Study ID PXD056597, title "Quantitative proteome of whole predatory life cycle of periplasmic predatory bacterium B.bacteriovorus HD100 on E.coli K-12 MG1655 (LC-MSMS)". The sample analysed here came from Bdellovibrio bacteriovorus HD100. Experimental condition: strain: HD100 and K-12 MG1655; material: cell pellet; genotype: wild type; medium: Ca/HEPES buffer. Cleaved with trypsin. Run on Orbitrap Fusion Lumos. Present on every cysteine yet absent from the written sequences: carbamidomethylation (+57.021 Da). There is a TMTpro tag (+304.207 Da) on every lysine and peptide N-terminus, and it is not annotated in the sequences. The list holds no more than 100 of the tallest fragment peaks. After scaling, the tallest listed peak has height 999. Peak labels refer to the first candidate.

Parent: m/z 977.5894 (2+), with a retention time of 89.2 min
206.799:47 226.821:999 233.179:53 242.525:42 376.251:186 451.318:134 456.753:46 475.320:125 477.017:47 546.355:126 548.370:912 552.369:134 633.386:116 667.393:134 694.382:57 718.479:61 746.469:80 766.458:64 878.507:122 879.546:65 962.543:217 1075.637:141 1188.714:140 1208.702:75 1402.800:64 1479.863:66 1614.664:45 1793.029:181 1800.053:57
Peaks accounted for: 451.318 -> y1, 552.369 -> y2, 667.393 -> y3, 766.458 -> y4, 879.546 -> y5, 1208.702 -> y8, 1479.863 -> y11, 376.251 -> b1, 475.320 -> b2, 546.355 -> b3, 633.386 -> b4, 746.469 -> b5, 962.543 -> b7, 1075.637 -> b8, 1188.714 -> b9, 1402.800 -> b11, 718.479 -> a5
Proposed sequence: AVASLTDLLVDTK
ID confidence: 0.99
Modified residues: only the fixed ones
Monoisotopic mass: 1953.1643 Da
Precursor error: -0.0 ppm
Bond coverage: 11 of 12
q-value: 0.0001
Protein match: Component of the Tol biopolymer transport system (Bd2053, Q6MLF8)
Protein positions: 853-865